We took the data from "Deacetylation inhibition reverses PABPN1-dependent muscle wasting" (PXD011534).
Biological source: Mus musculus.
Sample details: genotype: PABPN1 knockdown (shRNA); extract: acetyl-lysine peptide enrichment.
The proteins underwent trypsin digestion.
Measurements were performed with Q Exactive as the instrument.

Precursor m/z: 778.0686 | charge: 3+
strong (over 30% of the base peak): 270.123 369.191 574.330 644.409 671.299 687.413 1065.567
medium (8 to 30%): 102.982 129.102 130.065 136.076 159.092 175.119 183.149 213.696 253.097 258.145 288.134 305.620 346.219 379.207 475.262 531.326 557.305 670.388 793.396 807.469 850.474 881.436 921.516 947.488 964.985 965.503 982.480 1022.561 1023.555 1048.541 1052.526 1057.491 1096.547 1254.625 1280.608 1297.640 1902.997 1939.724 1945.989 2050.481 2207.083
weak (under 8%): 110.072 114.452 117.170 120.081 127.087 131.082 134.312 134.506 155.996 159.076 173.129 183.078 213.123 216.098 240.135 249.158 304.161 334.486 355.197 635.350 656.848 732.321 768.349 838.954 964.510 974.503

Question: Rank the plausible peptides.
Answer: WTVPEKDGGSPITNYIVEK(carb)R, 0.90

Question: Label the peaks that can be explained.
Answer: 270.12: b2-H2O+ | 574.33: y4+ | 687.41: y5+ | 369.19: b3-H2O+ | 1065.57: y8+ | 288.13: b2+ | 1945.99: y17+ | 1057.49: b10+ | 850.47: y6+ | 159.09: immonium W | 475.26: y3+ | 670.39: y5-NH3+ | 175.12: y1+ | 1048.54: y8-NH3+ | 947.49: y7-NH3+ | 346.22: y2+ | 964.99: y17-NH3++ | 557.31: y4-NH3+ | 136.08: immonium Y | 258.15: internal EK | 964.51: y7+ | 355.20: internal PEK | 240.14: internal EK-H2O | 216.10: internal TN

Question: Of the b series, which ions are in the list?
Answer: b2 and b10.